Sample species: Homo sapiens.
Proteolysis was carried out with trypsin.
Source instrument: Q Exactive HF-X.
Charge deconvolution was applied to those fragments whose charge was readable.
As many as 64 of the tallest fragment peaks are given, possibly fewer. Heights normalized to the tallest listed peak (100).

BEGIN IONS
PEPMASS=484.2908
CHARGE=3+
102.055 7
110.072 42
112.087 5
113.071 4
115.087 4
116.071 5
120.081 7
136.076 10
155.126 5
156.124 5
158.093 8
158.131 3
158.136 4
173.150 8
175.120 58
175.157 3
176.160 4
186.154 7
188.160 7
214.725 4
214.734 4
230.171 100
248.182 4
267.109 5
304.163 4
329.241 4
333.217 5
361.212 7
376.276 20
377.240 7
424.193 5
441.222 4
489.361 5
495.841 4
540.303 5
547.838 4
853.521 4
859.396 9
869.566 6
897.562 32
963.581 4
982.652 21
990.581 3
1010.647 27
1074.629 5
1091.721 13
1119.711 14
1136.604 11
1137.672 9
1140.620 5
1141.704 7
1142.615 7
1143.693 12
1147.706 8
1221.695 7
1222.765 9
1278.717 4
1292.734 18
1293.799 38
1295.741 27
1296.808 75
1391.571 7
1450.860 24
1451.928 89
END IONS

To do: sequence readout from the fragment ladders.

The precursor sits at m/z 484.2908 with charge 3+, so the neutral mass is 1449.851 Da.

y series, read from the C-terminus, beginning at water plus a proton (19.018):
y1 175.120: +156.102 = R
y2 304.163: +129.043 = E
y3 441.222: +137.059 = H
y ion 1074.629: +633.407 = a stretch that the mass alone does not identify
Whole peptide (MH+) minus the last y ion: 376.23 = F with the terminal +229.16

b ions, from the N-terminus, starting at a proton (1.007):
b1 377.240: +376.233 = F with the terminal +229.16
b2 540.303: +163.063 = Y
b3 897.562: +357.259 = K(+229.16)
b4 1010.647: +113.085 = L/I
b5 1147.706: +137.059 = H
Difference between MH+ less water and the last b ion: 285.14 = a gap that may be E + R, or V + W (this step gives no order)

The match is (+229.16)-FYK(+229.16)LHER (calculated mass 1449.850 Da). The masses do not tell L from I, so that choice is not read from the ladders.

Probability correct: 0.99
Ions assigned: 102.055 [E immonium]; 110.072 [H immonium]; 112.087 [R-NH3 immonium]; 120.081 [F immonium]; 136.076 [Y immonium]; 158.093 [y1-NH3]; 175.120 [y1]; 230.171 [tag ion]; 304.163 [y2]; 377.240 [b1]; 424.193 [y3-NH3]; 441.222 [y3]; 540.303 [b2]; 869.566 [a3]; 897.562 [b3]; 982.652 [a4]; 1010.647 [b4]; 1074.629 [y6]; 1119.711 [a5]; 1147.706 [b5]; 1450.860 [prec]